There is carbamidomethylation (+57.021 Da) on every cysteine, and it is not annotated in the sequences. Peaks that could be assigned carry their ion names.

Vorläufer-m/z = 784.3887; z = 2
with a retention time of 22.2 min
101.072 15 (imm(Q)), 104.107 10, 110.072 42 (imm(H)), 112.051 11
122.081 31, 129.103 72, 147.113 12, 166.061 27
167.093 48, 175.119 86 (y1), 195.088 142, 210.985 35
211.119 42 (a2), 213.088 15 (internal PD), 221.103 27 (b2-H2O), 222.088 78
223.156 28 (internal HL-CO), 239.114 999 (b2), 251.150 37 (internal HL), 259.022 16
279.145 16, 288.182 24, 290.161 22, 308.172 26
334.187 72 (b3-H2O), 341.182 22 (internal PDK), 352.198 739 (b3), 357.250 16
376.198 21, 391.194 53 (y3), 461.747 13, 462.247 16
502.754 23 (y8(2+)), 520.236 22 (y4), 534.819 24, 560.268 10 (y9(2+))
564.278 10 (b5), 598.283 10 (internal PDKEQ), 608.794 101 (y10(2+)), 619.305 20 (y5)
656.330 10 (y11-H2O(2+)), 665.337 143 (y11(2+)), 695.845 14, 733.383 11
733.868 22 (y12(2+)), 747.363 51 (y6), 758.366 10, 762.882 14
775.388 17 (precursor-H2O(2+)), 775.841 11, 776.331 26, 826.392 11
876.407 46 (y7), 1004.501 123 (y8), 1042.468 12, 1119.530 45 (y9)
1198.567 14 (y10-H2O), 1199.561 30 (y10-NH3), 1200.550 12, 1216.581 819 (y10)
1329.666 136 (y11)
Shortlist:
  THLPDKEQVESER - 99%
Molecular formula: C65H106N20O25
Calculated mass: 1566.7638 Da
Precursor mass error: -0.6 ppm
Backbone bonds with an ion: 11 of 12
Protein match: Thymosin beta (BOX15_Mlig018236g1, A0A267EH22)
Neutral mass: 1566.763 Da
Order not shown by the fragments: S11-E12

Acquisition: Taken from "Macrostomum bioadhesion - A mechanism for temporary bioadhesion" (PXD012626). The sample was taken from Macrostomum lignano. The sample: strain: DV1. Proteins were cut into peptides with trypsin. Instrument: Q Exactive, HCD.